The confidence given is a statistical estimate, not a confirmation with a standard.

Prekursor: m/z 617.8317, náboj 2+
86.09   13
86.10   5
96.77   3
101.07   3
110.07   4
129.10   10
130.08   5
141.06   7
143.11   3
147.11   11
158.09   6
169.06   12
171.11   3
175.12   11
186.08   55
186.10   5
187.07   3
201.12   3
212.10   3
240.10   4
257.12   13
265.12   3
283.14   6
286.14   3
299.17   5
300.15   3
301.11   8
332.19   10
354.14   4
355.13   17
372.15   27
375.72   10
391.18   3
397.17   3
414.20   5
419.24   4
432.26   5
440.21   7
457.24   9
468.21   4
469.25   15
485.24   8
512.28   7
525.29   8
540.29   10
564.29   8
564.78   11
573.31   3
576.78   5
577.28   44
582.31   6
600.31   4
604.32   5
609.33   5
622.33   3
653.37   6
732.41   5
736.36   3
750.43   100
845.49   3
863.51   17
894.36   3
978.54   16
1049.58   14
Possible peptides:
#1 ANADLPLAHGQK, 99%
Elemental formula: C53H87N17O17 | Calculated mass: 1233.6466 Da | Error: +1.8 ppm | Intensity explained: 68% | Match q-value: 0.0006 | Cleavage: one end was not made by the enzyme | Stretches of unproven order: G10-K12
Peaks accounted for:
86.09   13 = immonium L/I
86.10   5 = unassigned
96.77   3 = unassigned
101.07   3 = immonium Q
110.07   4 = immonium H
129.10   10 = y1-H2O
130.08   5 = unassigned
141.06   7 = unassigned
143.11   3 = unassigned
147.11   11 = unassigned
158.09   6 = internal NA-CO
169.06   12 = unassigned
171.11   3 = unassigned
175.12   11 = unassigned
186.08   55 = internal NA
186.10   5 = unassigned
187.07   3 = internal AD
201.12   3 = unassigned
212.10   3 = unassigned
240.10   4 = b3-NH3
257.12   13 = b3
265.12   3 = unassigned
283.14   6 = unassigned
286.14   3 = unassigned
299.17   5 = unassigned
300.15   3 = internal ADL
301.11   8 = internal NAD
332.19   10 = y3
354.14   4 = b4-H2O
355.13   17 = b4-NH3
372.15   27 = b4
375.72   10 = y7²⁺
391.18   3 = unassigned
397.17   3 = unassigned
414.20   5 = internal NADL
419.24   4 = internal PLAH
432.26   5 = y8²⁺
440.21   7 = unassigned
457.24   9 = a5
468.21   4 = b5-NH3
469.25   15 = y4
485.24   8 = b5
512.28   7 = unassigned
525.29   8 = y10²⁺
540.29   10 = y5
564.29   8 = unassigned
564.78   11 = unassigned
573.31   3 = y11-H2O²⁺
576.78   5 = unassigned
577.28   44 = unassigned
582.31   6 = y11²⁺
600.31   4 = unassigned
604.32   5 = internal PLAHGQ
609.33   5 = unassigned
622.33   3 = unassigned
653.37   6 = y6
732.41   5 = unassigned
736.36   3 = unassigned
750.43   100 = y7
845.49   3 = unassigned
863.51   17 = y8
894.36   3 = unassigned
978.54   16 = y9
1049.58   14 = y10

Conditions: Protein cleavage by trypsin. Tandem mass spectra were obtained on Q Exactive by means of HCD fragmentation.